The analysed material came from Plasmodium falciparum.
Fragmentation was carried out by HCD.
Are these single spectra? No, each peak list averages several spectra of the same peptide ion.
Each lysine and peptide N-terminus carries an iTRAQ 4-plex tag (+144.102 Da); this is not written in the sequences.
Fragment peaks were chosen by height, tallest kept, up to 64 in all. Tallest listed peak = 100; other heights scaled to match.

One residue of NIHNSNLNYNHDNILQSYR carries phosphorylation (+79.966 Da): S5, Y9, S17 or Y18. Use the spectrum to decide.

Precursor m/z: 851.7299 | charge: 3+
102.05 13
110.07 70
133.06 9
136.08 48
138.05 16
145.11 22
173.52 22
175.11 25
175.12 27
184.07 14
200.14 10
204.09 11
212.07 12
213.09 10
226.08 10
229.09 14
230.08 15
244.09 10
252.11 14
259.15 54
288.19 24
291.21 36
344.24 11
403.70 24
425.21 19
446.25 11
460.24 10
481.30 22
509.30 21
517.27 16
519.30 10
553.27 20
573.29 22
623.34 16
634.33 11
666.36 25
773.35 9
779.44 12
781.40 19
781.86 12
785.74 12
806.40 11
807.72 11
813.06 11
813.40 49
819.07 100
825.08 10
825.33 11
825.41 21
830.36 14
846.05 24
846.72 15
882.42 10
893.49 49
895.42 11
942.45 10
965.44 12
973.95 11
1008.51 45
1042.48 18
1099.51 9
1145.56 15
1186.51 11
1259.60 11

site: S5 | peptide: NIHNS[Phospho]NLNYNHDNILQSYR. y_13++ at 825.41 and y_14++ at 882.42 will fit S5 but will not fit Y9. For y_5 at 666.36, y_7 at 893.49 and y_8 at 1008.51, S5 gives a match and placement on S17 gives none. The ions y_5 at 666.36, y_7 at 893.49 and y_8 at 1008.51 fit S5 and not Y18.

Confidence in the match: 99%
Interpreted peaks:
- imm(H), 110.07
- imm(Y), 136.08
- whole tag, 145.11
- y_1, 175.12
- internal DN, 230.08
- internal HN, 252.11
- b_1, 259.15
- a_2, 344.24
- b_6-H3PO4++, 403.70
- y_3, 425.21
- b_7-H3PO4++, 460.24
- a_3, 481.30
- b_3, 509.30
- b_8-H3PO4++, 517.27
- y_4, 553.27
- y_9++, 573.29
- b_4, 623.34
- y_5, 666.36
- b_11++, 773.35
- y_6, 779.44
- b_12-H3PO4++, 781.86
- b_6-H3PO4, 806.40
- prec-H3PO4+++, 819.07
- y_13++, 825.41
- prec-NH3+++, 846.05
- y_14++, 882.42
- y_7, 893.49
- b_14-H3PO4++, 895.42
- y_16-H3PO4++, 973.95
- y_8, 1008.51
- y_17-H3PO4++, 1042.48
- b_17-H2O++, 1099.51
- y_9, 1145.56
- y_10, 1259.60